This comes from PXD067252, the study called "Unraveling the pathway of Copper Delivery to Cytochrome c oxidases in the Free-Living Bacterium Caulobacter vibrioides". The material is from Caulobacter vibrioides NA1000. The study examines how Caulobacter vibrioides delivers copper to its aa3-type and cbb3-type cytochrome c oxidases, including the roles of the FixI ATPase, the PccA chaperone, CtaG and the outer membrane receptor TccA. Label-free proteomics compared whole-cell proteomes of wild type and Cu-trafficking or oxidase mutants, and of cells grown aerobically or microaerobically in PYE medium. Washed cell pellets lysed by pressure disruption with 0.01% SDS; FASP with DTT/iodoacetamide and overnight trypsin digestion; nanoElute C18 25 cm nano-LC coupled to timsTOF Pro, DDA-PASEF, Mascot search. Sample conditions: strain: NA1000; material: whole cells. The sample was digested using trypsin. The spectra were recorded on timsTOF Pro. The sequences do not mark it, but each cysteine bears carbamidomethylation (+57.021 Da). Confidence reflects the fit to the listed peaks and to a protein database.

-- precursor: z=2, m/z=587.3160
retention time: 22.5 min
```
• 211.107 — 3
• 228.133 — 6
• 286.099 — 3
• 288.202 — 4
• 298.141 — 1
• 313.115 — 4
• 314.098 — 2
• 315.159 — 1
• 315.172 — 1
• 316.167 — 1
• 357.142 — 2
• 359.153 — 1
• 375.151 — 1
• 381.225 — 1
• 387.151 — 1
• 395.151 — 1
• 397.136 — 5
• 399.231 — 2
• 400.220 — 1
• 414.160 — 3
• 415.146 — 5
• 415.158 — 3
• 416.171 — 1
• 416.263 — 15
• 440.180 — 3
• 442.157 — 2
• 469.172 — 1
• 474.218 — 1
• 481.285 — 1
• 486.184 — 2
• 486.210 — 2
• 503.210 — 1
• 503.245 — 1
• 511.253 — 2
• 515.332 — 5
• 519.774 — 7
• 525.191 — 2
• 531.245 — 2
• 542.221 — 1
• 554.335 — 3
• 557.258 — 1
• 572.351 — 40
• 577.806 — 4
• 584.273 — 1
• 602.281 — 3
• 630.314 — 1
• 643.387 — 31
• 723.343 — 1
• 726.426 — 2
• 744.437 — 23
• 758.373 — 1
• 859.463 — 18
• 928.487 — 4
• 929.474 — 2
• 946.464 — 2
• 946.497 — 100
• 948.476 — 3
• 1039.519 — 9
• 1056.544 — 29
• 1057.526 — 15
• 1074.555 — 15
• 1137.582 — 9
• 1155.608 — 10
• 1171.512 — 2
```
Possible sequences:
1. VQSDTAGVQLR | firm, 99%
Mods: none; Molecular formula: C48H84N16O18; Calculated monoisotopic mass: 1172.6149 Da; Intensity explained: 75%; Cleavages seen: 9 of 10; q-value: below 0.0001; Source protein: Histidine protein kinase DivJ (divJ, Q03228); Protein positions: 420-430; Organism: Caulobacter vibrioides; Order taken from the database: L10-R11
Peak annotations:
- b2-NH3+, 211.107
- b2+, 228.133
- y2+, 288.202
- b3-NH3+, 298.141
- b3+, 315.172
- internal SDTA, 375.151
- y3-NH3+, 399.231
- y3+, 416.263
- a5+, 503.245
- y4+, 515.332
- b5+, 531.245
- y5+, 572.351
- b6-H2O+, 584.273
- b6+, 602.281
- y6+, 643.387
- y7-H2O+, 726.426
- y7+, 744.437
- b8+, 758.373
- y8+, 859.463
- y9-H2O+, 928.487
- y9-NH3+, 929.474
- y9+, 946.497
- y10-H2O+, 1056.544
- y10-NH3+, 1057.526
- y10+, 1074.555